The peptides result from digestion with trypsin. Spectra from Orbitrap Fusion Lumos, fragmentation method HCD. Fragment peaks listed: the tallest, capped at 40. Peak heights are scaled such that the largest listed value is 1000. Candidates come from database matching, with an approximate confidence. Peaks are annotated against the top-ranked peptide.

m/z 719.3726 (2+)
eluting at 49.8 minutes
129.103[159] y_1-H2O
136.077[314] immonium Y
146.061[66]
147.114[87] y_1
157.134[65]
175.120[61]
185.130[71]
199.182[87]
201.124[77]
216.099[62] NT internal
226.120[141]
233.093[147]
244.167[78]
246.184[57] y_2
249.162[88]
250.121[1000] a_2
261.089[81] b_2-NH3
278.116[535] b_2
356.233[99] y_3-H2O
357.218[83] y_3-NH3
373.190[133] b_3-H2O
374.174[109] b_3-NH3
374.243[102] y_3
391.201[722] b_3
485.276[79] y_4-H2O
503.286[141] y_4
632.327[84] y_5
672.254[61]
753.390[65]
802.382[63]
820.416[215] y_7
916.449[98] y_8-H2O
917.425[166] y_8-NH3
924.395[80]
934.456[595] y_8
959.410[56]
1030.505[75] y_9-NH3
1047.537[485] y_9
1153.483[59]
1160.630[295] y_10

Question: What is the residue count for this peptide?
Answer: Its length is 12 residues.

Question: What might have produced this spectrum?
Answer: NYLLNTSEEQVK
Assignment confidence: 99%

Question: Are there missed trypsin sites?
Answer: Zero.